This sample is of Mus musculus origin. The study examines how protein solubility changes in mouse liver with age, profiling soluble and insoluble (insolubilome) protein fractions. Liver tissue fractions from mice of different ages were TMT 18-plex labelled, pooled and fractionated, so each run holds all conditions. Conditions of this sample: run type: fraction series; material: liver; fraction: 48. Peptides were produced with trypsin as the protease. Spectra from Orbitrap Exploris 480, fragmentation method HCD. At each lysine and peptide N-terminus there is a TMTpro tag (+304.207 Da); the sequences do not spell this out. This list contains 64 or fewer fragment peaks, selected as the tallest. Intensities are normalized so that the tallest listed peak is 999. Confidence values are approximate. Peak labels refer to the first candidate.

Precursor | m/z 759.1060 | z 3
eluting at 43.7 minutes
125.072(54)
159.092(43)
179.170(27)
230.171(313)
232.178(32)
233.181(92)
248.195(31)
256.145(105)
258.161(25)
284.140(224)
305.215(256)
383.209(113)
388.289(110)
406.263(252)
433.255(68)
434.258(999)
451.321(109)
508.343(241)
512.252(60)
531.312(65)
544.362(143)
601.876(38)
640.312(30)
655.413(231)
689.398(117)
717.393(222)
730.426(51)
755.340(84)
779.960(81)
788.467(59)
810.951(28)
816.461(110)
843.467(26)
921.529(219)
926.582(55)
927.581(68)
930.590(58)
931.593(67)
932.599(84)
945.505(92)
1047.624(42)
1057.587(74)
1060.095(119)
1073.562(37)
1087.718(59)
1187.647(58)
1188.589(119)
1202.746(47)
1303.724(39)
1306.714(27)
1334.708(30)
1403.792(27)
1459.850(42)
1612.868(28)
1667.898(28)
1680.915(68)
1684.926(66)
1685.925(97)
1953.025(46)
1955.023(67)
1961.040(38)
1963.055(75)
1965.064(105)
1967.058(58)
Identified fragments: 451.321 = y1 | 508.343 = y2 | 655.413 = y3 | 1087.718 = y4 | 544.362 = y4++ | 1202.746 = y5 | 601.876 = y5++ | 1459.850 = y7 | 730.426 = y7++ | 779.960 = y8++ | 921.529 = y10++ | 434.258 = b1 | 531.312 = b2 | 717.393 = b3 | 816.461 = b4 | 945.505 = b5 | 1073.562 = b6 | 1188.589 = b7 | 810.951 = b8++ | 406.263 = a1 | 689.398 = a3 | 788.467 = a4 | 256.145 = int PW-CO | 284.140 = int PW | 383.209 = int PWV | 512.252 = int PWVE | 640.312 = int PWVEQ | 755.340 = int PWVEQD | 159.092 = imm(W) | 305.215 = intact tag
Possible sequences: {"EPWVEQDKFGK": 0.99}
PTMs: only the fixed ones
Elemental formula: C87[13C]21H166N18[15N]6O28
Calculated mass: 2274.2830 Da
Precursor error: +5.8 ppm
Matched intensity: 66%
Cleavages seen: 10 of 10
From protein: 4-hydroxyphenylpyruvate dioxygenase (Hpd, P49429)
Organism: Mus musculus
Measured neutral mass: 2274.296 Da
Order taken from the database: none